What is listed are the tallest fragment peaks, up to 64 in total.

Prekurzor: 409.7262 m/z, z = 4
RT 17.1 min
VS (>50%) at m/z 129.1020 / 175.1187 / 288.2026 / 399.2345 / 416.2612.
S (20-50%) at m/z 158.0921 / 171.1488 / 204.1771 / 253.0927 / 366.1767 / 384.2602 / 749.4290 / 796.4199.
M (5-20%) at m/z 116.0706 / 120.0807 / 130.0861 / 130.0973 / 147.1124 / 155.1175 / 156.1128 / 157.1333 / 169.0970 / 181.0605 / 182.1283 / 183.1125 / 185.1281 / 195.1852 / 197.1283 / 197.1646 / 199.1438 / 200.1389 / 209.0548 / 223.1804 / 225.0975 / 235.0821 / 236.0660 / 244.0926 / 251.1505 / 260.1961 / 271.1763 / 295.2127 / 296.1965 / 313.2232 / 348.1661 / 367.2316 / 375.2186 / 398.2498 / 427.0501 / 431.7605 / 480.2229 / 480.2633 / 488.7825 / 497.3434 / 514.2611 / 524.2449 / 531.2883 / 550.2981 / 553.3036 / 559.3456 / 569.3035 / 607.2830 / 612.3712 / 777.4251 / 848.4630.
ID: KALAIDHLNEDQLR [99%]
Theoretical neutral mass: 1634.8740 Da; Matched intensity: 62%; Backbone bonds with an ion: 12 of 13; Stretches of unproven order: K1-A2
Identified fragments: 175.1187 = y_1, 288.2026 = y_2, 416.2612 = y_3, 531.2883 = y_4, 200.1389 = b_2, 313.2232 = b_3, 384.2602 = b_4, 497.3434 = b_5, 612.3712 = b_6, 749.4290 = b_7, 375.2186 = b_7(2+), 431.7605 = b_8(2+), 488.7825 = b_9(2+), 553.3036 = b_10(2+), 158.0921 = y_1-NH3, 271.1763 = y_2-NH3, 398.2498 = y_3-H2O, 399.2345 = y_3-NH3, 514.2611 = y_4-NH3, 182.1283 = b_2-H2O, 183.1125 = b_2-NH3, 295.2127 = b_3-H2O, 296.1965 = b_3-NH3, 367.2316 = b_4-NH3, 157.1333 = int AL-CO, 185.1281 = int AL, 225.0975 = int DH-CO, 244.0926 = int NE, 251.1505 = int HL, 253.0927 = int DH, 366.1767 = int IDH, 480.2229 = int DHLN

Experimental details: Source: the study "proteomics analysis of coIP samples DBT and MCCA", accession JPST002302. The sample material stems from Mus musculus. Proteolysis: trypsin. Instrument = Q Exactive; fragmentation = HCD.